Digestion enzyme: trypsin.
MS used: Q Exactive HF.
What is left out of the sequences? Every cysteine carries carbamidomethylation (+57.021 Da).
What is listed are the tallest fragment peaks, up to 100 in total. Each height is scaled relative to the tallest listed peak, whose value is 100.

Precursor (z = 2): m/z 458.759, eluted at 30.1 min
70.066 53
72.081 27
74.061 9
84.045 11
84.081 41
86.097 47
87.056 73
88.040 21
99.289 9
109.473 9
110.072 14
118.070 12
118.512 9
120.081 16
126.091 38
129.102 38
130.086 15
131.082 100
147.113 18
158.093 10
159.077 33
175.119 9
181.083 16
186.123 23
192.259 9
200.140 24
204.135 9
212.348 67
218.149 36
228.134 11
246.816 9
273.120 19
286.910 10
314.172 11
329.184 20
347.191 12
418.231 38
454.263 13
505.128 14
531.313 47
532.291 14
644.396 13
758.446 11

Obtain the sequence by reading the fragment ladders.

Precursor record: m/z 458.759 | charge 2+ | neutral mass 915.503 Da.

The y-ion series, read from the C-terminus, with a start of 19.018 (water plus a proton):
y1 147.113: +128.095 = K
y2 218.149: +71.036 = A
y3 347.191: +129.042 = E
y4 418.231: +71.040 = A
y5 531.313: +113.082 = L/I
y6 644.396: +113.083 = L/I
y7 758.446: +114.050 = N
From the end of the y ladder to the whole peptide (MH+): 158.06 = perhaps A + S, or G + T (order unknown)

Series: b; read from: N-terminus; start: a proton (1.007):
b2 159.077: +158.070 = perhaps A + S, or G + T (order unknown)
b3 273.120: +114.043 = N

The steps fix [158.070 Da]NLLAEAK, where a mass stands for residues that they leave open. I and L are not distinguished.

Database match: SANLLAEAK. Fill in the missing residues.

- SA: calculated 158.069, observed 158.070
Calculated mass 915.503 Da; observed 915.503 Da.

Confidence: firm
Explained peaks:
a2+	131.082
imm N	87.056
y5+	531.313
imm L/I	86.097
imm K-NH3	84.081
y4+	418.231
y1-H2O+	129.102
y2+	218.149
b2+	159.077
y2-H2O+	200.140
y3-H2O+	329.184
b3+	273.120
y1+	147.113
y1-NH3+	130.086
y6+	644.396
y3+	347.191
y7+	758.446
imm E-H2O	84.045
internal LAE	314.172